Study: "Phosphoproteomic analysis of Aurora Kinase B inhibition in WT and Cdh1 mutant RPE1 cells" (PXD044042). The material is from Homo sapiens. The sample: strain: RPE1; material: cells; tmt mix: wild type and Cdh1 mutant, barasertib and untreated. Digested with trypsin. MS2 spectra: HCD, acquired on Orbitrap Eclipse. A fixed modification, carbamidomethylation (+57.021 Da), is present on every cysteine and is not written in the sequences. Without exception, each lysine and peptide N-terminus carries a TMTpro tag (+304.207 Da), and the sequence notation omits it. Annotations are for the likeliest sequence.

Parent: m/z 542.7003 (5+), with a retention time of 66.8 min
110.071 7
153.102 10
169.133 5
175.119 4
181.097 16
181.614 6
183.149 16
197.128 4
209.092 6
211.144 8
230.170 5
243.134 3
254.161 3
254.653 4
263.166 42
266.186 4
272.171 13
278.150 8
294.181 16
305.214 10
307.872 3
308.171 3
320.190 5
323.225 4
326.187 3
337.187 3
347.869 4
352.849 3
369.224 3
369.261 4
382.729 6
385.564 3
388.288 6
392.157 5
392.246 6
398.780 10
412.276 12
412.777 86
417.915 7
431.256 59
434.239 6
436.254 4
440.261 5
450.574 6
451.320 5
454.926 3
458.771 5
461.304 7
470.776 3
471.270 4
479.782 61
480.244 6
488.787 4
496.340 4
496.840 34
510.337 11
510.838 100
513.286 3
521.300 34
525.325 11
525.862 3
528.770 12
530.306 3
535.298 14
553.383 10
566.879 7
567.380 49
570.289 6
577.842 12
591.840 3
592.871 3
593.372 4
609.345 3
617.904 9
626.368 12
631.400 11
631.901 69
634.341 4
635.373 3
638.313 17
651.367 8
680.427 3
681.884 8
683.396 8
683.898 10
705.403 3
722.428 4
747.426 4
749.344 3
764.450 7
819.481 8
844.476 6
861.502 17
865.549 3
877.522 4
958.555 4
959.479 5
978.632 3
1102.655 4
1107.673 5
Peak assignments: 175.119 -> y1 +R | 272.171 -> y2 +P | 525.325 -> y4 +PR | 263.166 -> y4 2+ | 749.344 -> y6 +GS[Phospho] | 959.479 -> y8 +PL | 480.244 -> y8 2+ | 528.770 -> y9 2+ +P | 352.849 -> y9 3+ | 392.246 -> b1 +S | 412.777 -> b2 2+ +K | 461.304 -> b3 2+ +P | 510.838 -> b4 2+ +V | 567.380 -> b5 2+ +L | 631.901 -> b6 2+ +E | 680.427 -> b7 2+ +P | 254.161 -> y2-H2O | 254.653 -> y4-NH3 2+ | 651.367 -> y6-H3PO4 | 326.187 -> y6-H3PO4 2+ | 764.450 -> y7-H3PO4 | 382.729 -> y7-H3PO4 2+ | 861.502 -> y8-H3PO4 | 431.256 -> y8-H3PO4 2+ | 958.555 -> y9-H3PO4 | 479.782 -> y9-H3PO4 2+ | 570.289 -> y10-H3PO4 2+ | 169.133 -> internal PV-CO | 183.149 -> internal PL-CO | 197.128 -> internal PV | 211.144 -> internal PL | 243.134 -> internal LE | 392.157 -> internal PLT[Phospho] | 305.214 -> intact tag
Peptide matches:
1. SKPVLEPLT[Phospho]PPLGS[Phospho]PRPR (99%)
Mods: phosphorylation on T9 and phosphorylation on S14
Backbone bonds with an ion: 13 of 17
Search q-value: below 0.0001
Source protein: Pleckstrin homology domain-containing family G member 2 (PLEKHG2, Q9H7P9)
Protein's organism: Homo sapiens
Neutral mass: 2708.465 Da